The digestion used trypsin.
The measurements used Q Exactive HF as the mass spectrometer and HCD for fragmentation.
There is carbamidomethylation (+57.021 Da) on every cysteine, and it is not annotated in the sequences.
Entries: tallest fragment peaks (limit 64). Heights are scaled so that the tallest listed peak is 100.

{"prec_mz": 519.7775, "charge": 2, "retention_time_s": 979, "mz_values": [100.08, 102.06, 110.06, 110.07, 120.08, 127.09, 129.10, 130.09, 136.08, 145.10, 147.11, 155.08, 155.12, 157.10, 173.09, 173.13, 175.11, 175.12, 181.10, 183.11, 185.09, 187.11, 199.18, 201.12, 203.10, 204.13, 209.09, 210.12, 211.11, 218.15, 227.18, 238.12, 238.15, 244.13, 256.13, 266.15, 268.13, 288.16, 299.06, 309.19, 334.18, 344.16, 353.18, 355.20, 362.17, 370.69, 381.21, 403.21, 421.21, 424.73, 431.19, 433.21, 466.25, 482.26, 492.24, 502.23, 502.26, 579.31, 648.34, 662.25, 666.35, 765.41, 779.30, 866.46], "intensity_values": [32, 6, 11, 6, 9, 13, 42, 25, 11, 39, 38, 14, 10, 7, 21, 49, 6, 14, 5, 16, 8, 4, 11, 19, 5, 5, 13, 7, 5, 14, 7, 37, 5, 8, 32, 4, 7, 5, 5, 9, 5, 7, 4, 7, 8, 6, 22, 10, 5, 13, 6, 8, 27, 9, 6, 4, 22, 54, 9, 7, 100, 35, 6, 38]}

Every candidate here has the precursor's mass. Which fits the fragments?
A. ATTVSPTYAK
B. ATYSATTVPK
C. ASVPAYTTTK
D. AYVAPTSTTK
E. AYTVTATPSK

Answer: A

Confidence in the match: almost certain, 99%
Peak assignments: 666.35 [y6], 579.31 [y5], 129.10 [y1-H2O], 145.10 [a2], 866.46 [y8], 147.11 [y1], 765.41 [y7], 256.13 [b3-H2O], 130.09 [y1-NH3], 381.21 [y3], 173.09 [b2], 201.12 [y2-NH3], 218.15 [y2], 155.08 [b2-H2O], 424.73 [y8-H2O^2], 136.08 [immonium Y], 482.26 [y4], 648.34 [y6-H2O], 362.17 [PTY internal], 185.09 [SP internal], 433.21 [PTYA internal], 344.16 [PTY-H2O internal], 355.20 [b4-H2O], 157.10 [SP-CO internal], 175.11 [TT-CO internal], 288.16 [TVS internal], 203.10 [TT internal], 187.11 [VS internal]